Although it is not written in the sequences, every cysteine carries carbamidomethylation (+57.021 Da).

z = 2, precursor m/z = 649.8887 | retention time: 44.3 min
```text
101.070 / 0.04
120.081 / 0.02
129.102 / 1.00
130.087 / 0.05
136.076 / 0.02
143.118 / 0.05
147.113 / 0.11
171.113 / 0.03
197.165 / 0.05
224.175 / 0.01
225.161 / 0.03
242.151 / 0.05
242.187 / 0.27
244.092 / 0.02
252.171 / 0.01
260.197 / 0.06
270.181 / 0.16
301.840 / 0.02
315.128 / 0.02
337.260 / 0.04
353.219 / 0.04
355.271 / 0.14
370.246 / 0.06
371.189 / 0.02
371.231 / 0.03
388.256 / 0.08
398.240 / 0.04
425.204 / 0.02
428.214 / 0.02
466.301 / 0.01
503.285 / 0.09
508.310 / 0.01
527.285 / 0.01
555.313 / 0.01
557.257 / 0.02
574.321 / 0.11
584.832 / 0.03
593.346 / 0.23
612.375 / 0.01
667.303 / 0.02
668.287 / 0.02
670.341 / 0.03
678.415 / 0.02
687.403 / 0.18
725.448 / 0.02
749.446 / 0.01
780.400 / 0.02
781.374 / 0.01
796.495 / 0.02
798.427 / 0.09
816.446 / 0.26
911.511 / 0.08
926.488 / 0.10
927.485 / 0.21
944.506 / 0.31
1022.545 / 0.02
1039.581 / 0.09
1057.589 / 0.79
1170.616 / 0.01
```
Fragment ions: 129.102 -> y1-H2O, 1057.589 -> y9, 944.506 -> y8, 242.187 -> b2, 816.446 -> y7, 593.346 -> y10++, 927.485 -> y8-NH3, 687.403 -> y6, 355.271 -> b3, 574.321 -> y5, 147.113 -> y1, 926.488 -> y8-H2O, 1039.581 -> b9, 503.285 -> y4, 388.256 -> y3, 260.197 -> y2, 370.246 -> y3-H2O, 242.151 -> int IQ, 130.087 -> y1-NH3, 337.260 -> b3-H2O, 101.070 -> imm. Q, 371.231 -> y3-NH3, 584.832 -> y10-NH3++, 225.161 -> b2-NH3, 1022.545 -> b9-NH3, 428.214 -> int LADQ, 315.128 -> int ADQ, 244.092 -> int DQ, 796.495 -> b7, 466.301 -> b4-NH3, 612.375 -> b5, 224.175 -> b2-H2O
Best candidate: IKIQELADQIK
Posterior probability: 99%
Modified residues: none; Chemical formula: C58H103N15O18; Precursor error: +1.8 ppm; Share of listed intensity explained: 84%; Protein match: 5-oxoprolinase (SMACR_03136, A0A8S8ZXX1); Location: 456-466; Organism: Sordaria macrospora

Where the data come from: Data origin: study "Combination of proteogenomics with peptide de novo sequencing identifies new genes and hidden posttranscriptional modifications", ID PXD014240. Sample source (organism): Sordaria macrospora. Conditions of this sample: strain: R19027 (wild type); genotype: wild type; genome: PRJNA391581; material: mycelium; time: 7 days; medium: BMM liquid medium; method: trypsin digestion, pH 8. Digestion protease: trypsin.